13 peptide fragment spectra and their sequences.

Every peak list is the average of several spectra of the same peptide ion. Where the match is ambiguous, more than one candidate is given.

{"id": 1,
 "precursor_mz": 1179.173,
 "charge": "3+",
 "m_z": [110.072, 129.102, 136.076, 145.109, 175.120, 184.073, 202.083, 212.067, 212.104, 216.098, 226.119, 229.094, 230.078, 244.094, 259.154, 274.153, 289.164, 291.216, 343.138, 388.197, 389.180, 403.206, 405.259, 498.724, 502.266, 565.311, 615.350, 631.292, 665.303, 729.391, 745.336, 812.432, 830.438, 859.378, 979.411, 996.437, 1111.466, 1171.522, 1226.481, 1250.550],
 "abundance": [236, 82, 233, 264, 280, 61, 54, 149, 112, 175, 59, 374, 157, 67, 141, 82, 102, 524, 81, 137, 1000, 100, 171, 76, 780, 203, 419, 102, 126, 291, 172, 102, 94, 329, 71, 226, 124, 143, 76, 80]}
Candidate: (+144.10)-EDIINTANGSTNNNTYVNDDDDHNNNNNNR (confidence 0.99)
PTMs: an iTRAQ 4-plex tag on the N-terminus; Calculated monoisotopic mass: 3534.4986 Da; Intensity explained: 74%
Peak assignments: immonium H 110.072, immonium Y 136.076, tag ion 145.109, y1 175.120, internal-ND-28 202.083, internal-NT 216.098, internal-NN 229.094, internal-ND 230.078, b1 274.153, y2 289.164, internal-NNN 343.138, b2 389.180, y3 403.206, y8^2+ 498.724, b3 502.266, b4 615.350, y5 631.292, b5 729.391, y6 745.336, b6-18 812.432, b6 830.438, y7 859.378, y8-17 979.411, y8 996.437, y9 1111.466

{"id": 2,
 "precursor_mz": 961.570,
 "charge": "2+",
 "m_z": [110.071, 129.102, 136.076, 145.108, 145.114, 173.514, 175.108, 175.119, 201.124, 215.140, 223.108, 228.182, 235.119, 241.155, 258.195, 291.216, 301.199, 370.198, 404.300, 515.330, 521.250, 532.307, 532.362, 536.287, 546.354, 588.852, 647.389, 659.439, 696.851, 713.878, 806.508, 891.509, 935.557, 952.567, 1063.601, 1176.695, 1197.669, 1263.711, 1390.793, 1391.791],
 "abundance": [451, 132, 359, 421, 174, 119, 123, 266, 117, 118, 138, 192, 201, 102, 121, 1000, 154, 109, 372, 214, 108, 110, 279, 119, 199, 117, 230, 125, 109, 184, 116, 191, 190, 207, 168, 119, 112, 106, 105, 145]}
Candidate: (+144.10)-EK(+144.10)LFEQIVDQIK(+144.10) (confidence 0.99)
PTMs: an iTRAQ 4-plex tag on the N-terminus, an iTRAQ 4-plex tag on K2 and an iTRAQ 4-plex tag on K12; Calculated monoisotopic mass: 1921.1250 Da; Intensity explained: 53%; Protein: High molecular weight rhoptry protein 2 (RhopH2, C0H571)
Peak assignments: tag ion 145.108, y1 291.216, y2 404.300, y3-17 515.330, b6^2+ 532.307, y3 532.362, b2 546.354, b7^2+ 588.852, y4 647.389, b3 659.439, b4 806.508, b5 935.557, p-18^2+ 952.567, b6 1063.601, b7 1176.695, y9 1263.711, b9 1390.793, b9 isotope 1391.791

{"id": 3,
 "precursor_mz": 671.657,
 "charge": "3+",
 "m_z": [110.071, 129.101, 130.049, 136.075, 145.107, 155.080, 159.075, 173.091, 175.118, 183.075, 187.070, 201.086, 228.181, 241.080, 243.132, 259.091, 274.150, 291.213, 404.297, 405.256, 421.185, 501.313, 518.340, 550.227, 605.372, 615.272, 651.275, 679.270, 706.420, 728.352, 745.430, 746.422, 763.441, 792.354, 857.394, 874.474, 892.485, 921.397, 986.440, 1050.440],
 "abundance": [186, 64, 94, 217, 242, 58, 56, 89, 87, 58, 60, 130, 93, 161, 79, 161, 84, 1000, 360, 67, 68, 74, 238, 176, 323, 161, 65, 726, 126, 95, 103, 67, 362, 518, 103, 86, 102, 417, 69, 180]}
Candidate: (+144.10)-EM(+15.99)EELEEAEGTSNLK(+144.10) (confidence 0.99)
PTMs: an iTRAQ 4-plex tag on the N-terminus, oxidation on M2 and an iTRAQ 4-plex tag on K15; Calculated monoisotopic mass: 2011.9500 Da; Intensity explained: 88%; Protein: High molecular weight rhoptry protein 3 (RhopH3, Q8I395)
Peak assignments: tag ion 145.107, internal-GT 159.075, internal-EA-28 173.091, internal-EA-18 183.075, internal-EG 187.070, internal-EA 201.086, internal-EE-18 241.080, internal-EL 243.132, internal-EE 259.091, b1 274.150, y1 291.213, y2 404.297, b2 421.185, y3-17 501.313, y3 518.340, b3 550.227, y4 605.372, b4-64 615.272, a4 651.275, b4 679.270, y5 706.420, b5-64 728.352, y6-18 745.430, y6-18 isotope 746.422, y6 763.441, b5 792.354, b6-64 857.394, y7-18 874.474, y7 892.485, b6 921.397, b7-64 986.440, b7 1050.440

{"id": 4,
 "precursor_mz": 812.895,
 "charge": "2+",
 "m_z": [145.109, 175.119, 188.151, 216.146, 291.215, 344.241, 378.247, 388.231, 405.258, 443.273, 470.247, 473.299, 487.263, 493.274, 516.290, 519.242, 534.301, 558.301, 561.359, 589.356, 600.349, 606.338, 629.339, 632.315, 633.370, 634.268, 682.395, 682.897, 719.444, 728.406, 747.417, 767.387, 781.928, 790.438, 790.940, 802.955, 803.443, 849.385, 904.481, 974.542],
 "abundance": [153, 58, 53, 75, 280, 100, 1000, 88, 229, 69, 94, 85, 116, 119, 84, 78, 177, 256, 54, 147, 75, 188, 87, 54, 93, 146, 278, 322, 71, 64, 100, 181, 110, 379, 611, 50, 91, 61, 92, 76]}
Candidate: (+144.10)-AVQDAFSYEASHR (confidence 0.90)
PTMs: an iTRAQ 4-plex tag on the N-terminus; Calculated monoisotopic mass: 1623.7763 Da; Intensity explained: 14%
Peak assignments: tag ion 145.109, y1 175.119, a1 188.151, b1 216.146, b3 443.273, y4 470.247, b4 558.301, b5 629.339, y7 849.385

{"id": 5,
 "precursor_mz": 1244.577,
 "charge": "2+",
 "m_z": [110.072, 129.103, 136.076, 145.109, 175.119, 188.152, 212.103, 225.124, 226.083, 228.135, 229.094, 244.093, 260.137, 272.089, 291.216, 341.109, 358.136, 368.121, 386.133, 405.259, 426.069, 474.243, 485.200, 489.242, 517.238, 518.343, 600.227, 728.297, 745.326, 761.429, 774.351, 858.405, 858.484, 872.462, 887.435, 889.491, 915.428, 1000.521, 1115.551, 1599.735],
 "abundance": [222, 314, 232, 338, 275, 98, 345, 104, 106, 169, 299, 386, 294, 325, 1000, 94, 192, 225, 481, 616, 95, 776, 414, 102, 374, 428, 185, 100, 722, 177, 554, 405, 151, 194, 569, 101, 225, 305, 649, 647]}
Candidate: (+144.10)-DQENNLGYYDQDQNEINK(+144.10) (confidence 0.99)
PTMs: an iTRAQ 4-plex tag on the N-terminus and an iTRAQ 4-plex tag on K18; Calculated monoisotopic mass: 2487.1394 Da; Intensity explained: 58%
Peak assignments: immonium Y 136.076, tag ion 145.109, internal-EN-18 226.083, internal-NL 228.135, internal-NN 229.094, internal-EN 244.093, b1 260.137, y1 291.216, internal-ENN 358.136, y2 405.259, a3 489.242, b3 517.238, y3 518.343, b5-17 728.297, b5 745.326, y5 761.429, b6 858.405, y6-17 872.462, a7 887.435, y6 889.491, b7 915.428, y8-17 1115.551

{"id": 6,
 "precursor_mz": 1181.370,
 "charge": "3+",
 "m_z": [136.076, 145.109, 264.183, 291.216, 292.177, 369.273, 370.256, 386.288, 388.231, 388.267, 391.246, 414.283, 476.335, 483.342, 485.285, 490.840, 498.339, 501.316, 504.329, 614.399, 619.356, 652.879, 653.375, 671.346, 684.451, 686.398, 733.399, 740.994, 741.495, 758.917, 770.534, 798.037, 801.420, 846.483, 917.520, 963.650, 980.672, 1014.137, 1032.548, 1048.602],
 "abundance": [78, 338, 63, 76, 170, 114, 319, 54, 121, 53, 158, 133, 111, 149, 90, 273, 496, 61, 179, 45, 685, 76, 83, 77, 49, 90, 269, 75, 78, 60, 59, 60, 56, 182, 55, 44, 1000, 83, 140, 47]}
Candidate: (+144.10)-FVIDNLADK(+144.10)PNGNYVILK(+144.10)DPLK(+144.10)PLLR (confidence 0.99)
PTMs: an iTRAQ 4-plex tag on the N-terminus, an iTRAQ 4-plex tag on K9, an iTRAQ 4-plex tag on K18 and an iTRAQ 4-plex tag on K22; Calculated monoisotopic mass: 3541.0883 Da; Intensity explained: 88%
Peak assignments: immonium Y 136.076, tag ion 145.109, a1 264.183, b1 292.177, internal-K(+144.10)P 370.256, internal-LK(+144.10) 386.288, internal-DK(+144.10) 388.231, b2 391.246, a3 476.335, internal-PLK(+144.10) 483.342, internal-DK(+144.10)P 485.285, y7^2+ 490.840, y4 498.339, internal-LK(+144.10)D 501.316, b3 504.329, internal-ILK(+144.10)D 614.399, b4 619.356, b9^2+ 652.879, b9^2+ isotope 653.375, y9^2+ 684.451, b5 733.399, y10^2+ 740.994, y10^2+ isotope 741.495, y5 770.534, b6 846.483, b7 917.520, y7-17 963.650, y7 980.672, y15^2+ 1014.137, b8 1032.548

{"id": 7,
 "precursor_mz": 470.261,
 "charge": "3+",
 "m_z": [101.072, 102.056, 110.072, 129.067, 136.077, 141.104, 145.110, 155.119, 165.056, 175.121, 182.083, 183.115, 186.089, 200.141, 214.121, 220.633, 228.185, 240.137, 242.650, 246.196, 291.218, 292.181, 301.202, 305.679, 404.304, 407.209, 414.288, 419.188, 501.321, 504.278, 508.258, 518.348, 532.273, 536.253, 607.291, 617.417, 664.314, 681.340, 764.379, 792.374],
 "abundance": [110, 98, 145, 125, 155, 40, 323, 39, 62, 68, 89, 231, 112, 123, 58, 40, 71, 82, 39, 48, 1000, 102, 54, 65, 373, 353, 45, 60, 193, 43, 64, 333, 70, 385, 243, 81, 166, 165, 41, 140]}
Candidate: (+144.10)-FDEAGQVNLK(+144.10) (confidence 0.99)
PTMs: an iTRAQ 4-plex tag on the N-terminus and an iTRAQ 4-plex tag on K10; Calculated monoisotopic mass: 1407.7602 Da; Intensity explained: 71%
Peak assignments: immonium Q 101.072, immonium E 102.056, internal-AG 129.067, tag ion 145.110, internal-GQ 186.089, internal-VN 214.121, y1 291.218, b1 292.181, y2 404.304, b2 407.209, y3-17 501.321, a3 508.258, y3 518.348, b3 536.253, b4 607.291, y4 617.417, b5 664.314, a6 764.379, b6 792.374

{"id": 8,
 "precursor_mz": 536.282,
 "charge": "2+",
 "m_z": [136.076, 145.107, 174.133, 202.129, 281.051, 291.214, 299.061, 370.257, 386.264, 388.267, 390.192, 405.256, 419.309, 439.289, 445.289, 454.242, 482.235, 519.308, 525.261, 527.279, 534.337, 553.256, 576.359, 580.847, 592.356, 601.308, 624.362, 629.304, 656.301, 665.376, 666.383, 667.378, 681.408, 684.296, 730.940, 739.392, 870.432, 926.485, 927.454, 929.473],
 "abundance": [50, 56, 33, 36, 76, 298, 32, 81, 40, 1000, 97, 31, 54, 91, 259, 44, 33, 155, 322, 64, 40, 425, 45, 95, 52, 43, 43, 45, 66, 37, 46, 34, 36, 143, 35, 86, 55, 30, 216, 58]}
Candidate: (+144.10)-GMGYMPK(+144.10) (confidence 0.99)
PTMs: an iTRAQ 4-plex tag on the N-terminus and an iTRAQ 4-plex tag on K7; Calculated monoisotopic mass: 1070.5496 Da; Intensity explained: 66%
Peak assignments: immonium Y 136.076, tag ion 145.107, a1 174.133, b1 202.129, y1 291.214, y2-18 370.257, y2 388.267, b3 390.192, y3 519.308, a4 525.261, p-18^2+ 527.279, b4 553.256, a5 656.301, b5 684.296, y5 739.392, y6 870.432

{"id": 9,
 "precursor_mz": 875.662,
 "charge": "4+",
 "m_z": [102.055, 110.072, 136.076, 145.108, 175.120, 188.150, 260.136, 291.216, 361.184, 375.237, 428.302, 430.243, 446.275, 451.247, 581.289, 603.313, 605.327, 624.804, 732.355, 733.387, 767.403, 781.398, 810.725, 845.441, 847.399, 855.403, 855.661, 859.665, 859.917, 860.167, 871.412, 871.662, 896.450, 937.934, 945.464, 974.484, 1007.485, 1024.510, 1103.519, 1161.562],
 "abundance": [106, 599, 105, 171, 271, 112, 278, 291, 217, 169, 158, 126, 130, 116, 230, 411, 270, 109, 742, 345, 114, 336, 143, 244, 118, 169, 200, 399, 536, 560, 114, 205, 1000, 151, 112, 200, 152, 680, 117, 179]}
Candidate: (+144.10)-DTLEEIEEGEK(+144.10)PTESM(+15.99)ESHQYQTEVTR (confidence 0.99)
PTMs: an iTRAQ 4-plex tag on the N-terminus, an iTRAQ 4-plex tag on K11 and oxidation on M16; Calculated monoisotopic mass: 3498.6188 Da; Intensity explained: 83%
Peak assignments: immonium E 102.055, immonium H 110.072, immonium Y 136.076, tag ion 145.108, y1 175.120, b1 260.136, b2 361.184, y3 375.237, a3 446.275, y9^2+ 581.289, b4 603.313, y5 605.327, y10^2+ 624.804, b5 732.355, y6 733.387, b11^2+ 781.398, b6 845.441, p-64^4+ 859.665, p-64^4+ isotope 859.917, p-64^4+ 2nd isotope 860.167, p-17^4+ 871.412, p-17^4+ isotope 871.662, y7 896.450, b7 974.484, y8-17 1007.485, y8 1024.510, b8 1103.519, y9 1161.562

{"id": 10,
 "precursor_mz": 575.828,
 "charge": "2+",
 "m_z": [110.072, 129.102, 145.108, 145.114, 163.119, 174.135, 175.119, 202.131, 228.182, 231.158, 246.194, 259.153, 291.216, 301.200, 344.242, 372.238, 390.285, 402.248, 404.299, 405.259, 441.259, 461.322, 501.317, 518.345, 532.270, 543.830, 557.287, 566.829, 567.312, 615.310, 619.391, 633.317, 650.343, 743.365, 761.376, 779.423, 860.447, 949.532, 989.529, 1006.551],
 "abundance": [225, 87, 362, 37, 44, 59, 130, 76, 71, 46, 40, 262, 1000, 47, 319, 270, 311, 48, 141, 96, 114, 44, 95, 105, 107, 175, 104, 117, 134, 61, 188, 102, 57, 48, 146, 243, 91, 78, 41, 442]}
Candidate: (+144.10)-GGIC(+57.02)TQVK(+144.10) (confidence 0.99)
PTMs: an iTRAQ 4-plex tag on the N-terminus, carbamidomethylation on C4 and an iTRAQ 4-plex tag on K8; Calculated monoisotopic mass: 1149.6420 Da; Intensity explained: 68%
Peak assignments: tag ion 145.108, a1 174.135, b1 202.131, a2 231.158, b2 259.153, y1 291.216, a3 344.242, b3 372.238, y2 390.285, y3-17 501.317, y3 518.345, b4 532.270, p-18^2+ 566.829, p-17^2+ 567.312, b5-18 615.310, y4 619.391, b5 633.317, b6-18 743.365, b6 761.376, y5 779.423, b7 860.447, y7 949.532

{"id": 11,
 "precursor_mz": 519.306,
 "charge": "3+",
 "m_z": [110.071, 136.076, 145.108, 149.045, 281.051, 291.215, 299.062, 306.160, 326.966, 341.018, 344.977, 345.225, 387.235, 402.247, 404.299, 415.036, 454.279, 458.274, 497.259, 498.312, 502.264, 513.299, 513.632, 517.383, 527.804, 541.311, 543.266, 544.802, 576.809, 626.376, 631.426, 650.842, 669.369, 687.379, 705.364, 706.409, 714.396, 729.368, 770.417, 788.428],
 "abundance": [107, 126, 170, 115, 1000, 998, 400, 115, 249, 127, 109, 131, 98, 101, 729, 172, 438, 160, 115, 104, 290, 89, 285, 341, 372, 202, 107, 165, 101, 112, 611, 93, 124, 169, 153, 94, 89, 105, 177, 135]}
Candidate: (+144.10)-ELATQTHNIIK(+144.10) (confidence 0.99)
PTMs: an iTRAQ 4-plex tag on the N-terminus and an iTRAQ 4-plex tag on K11; Calculated monoisotopic mass: 1554.8973 Da; Intensity explained: 48%
Peak assignments: immonium H 110.071, tag ion 145.108, y1 291.215, b2 387.235, y2 404.299, b3 458.274, p-18^3+ 513.299, p-17^3+ 513.632, y3 517.383, b4-18 541.311, b9^2+ 576.809, y4 631.426, b5-18 669.369, b5 687.379, b6-18 770.417, b6 788.428

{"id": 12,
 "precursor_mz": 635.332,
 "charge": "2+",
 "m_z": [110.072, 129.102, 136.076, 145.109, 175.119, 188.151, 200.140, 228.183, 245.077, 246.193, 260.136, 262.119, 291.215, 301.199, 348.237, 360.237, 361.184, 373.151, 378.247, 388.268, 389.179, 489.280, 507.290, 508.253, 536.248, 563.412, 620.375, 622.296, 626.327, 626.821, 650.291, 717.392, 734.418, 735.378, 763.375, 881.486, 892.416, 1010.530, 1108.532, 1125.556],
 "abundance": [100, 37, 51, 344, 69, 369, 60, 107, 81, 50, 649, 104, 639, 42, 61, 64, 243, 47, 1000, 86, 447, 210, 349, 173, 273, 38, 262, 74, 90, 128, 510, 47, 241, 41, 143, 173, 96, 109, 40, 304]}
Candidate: (+144.10)-DEFNLESK(+144.10) (confidence 0.99)
PTMs: an iTRAQ 4-plex tag on the N-terminus and an iTRAQ 4-plex tag on K8; Calculated monoisotopic mass: 1268.6492 Da; Intensity explained: 81%
Peak assignments: tag ion 145.109, b1 260.136, internal-FN 262.119, y1 291.215, y2-18 360.237, a2 361.184, y2 378.247, b2 389.179, y3-18 489.280, y3 507.290, a3 508.253, b3 536.248, y4 620.375, a4 622.296, p-18^2+ 626.327, p-17^2+ 626.821, b4 650.291, y5-17 717.392, y5 734.418, a5 735.378, b5 763.375, y6 881.486, b6 892.416, y7 1010.530

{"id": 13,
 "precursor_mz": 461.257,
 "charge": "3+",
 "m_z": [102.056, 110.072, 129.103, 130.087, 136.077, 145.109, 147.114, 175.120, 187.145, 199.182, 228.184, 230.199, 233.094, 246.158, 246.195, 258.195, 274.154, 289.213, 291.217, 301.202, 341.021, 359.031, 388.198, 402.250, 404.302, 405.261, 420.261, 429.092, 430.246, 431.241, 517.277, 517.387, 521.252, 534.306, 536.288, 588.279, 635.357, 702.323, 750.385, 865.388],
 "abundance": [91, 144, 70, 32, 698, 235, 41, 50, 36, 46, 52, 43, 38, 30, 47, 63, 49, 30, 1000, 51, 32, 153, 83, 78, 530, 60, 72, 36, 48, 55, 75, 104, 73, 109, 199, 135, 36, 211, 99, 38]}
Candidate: (+144.10)-ENAENYLIK(+144.10) (confidence 0.99)
PTMs: an iTRAQ 4-plex tag on the N-terminus and an iTRAQ 4-plex tag on K9; Calculated monoisotopic mass: 1380.7493 Da; Intensity explained: 64%
Peak assignments: immonium E 102.056, immonium Y 136.077, tag ion 145.109, a1 246.158, b1 274.154, y1 291.217, b2 388.198, y2 404.302, a3 431.241, y3 517.387, b4 588.279, b5 702.323, b6 865.388

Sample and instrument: The sample was taken from Plasmodium falciparum. Precursor fragmentation: HCD.